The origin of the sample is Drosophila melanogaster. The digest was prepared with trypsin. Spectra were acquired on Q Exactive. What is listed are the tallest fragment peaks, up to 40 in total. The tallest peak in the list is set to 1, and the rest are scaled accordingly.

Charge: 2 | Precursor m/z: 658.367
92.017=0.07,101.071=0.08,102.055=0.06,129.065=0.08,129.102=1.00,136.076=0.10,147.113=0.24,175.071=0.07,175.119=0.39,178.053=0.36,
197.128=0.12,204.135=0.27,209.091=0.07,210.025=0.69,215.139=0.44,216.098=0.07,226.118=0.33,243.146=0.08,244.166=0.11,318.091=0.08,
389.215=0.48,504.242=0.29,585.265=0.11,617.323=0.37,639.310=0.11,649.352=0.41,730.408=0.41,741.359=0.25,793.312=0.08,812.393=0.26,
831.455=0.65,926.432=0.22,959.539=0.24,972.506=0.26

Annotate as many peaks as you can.
147.113,y1 +K
204.135,y2 +G
389.215,y4 +GQ
504.242,y5 +D
617.323,y6 +I
730.408,y7 +I
831.455,y8 +T
959.539,y9 +K
129.102,y1-18
102.055,a1
215.139,a2
649.352,parent-18^2+
243.146,NK internal
101.071,imm Q

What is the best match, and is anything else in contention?
ELNKTIIDGQGK
Confidence in the match: secure